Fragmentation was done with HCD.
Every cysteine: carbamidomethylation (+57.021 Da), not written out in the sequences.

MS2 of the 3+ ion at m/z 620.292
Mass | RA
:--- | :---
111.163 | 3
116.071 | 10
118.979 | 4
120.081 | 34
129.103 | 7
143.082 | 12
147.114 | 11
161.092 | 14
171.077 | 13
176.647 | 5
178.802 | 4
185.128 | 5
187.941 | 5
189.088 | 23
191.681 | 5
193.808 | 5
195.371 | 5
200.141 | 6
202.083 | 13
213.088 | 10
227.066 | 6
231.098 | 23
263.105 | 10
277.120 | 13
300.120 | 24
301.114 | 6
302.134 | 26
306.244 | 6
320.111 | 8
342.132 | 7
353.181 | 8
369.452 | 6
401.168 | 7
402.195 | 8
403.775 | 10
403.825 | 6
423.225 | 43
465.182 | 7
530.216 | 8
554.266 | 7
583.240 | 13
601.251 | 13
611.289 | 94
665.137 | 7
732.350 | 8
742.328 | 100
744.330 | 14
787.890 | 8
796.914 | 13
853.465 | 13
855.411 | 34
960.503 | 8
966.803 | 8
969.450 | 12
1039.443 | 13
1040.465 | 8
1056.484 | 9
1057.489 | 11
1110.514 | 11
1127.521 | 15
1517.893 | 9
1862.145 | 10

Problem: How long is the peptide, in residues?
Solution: Residue count: 17.

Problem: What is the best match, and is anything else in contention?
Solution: STETEALASNLMGMFEK, almost certain, 99%

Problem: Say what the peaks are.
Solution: immonium F at 120.081; y1-H2O at 129.103; y1 at 147.114; a2 at 161.092; b2-H2O at 171.077; int(AL) at 185.128; b2 at 189.088; int(SN) at 202.083; int(TE-H2O) at 213.088; int(TE) at 231.098; int(FE) at 277.120; b3-H2O at 300.120; int(TEA) at 302.134; int(MGM) at 320.111; b4-H2O at 401.168; y3 at 423.225; int(GMFE) at 465.182; b5-H2O at 530.216; y4 at 554.266; b6-H2O at 601.251; y5 at 611.289; b7 at 732.350; y6 at 742.328; y7 at 855.411; y8 at 969.450; y9 at 1056.484; y9+i at 1057.489; y10-NH3 at 1110.514; y10 at 1127.521

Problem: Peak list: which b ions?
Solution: b2 and b7.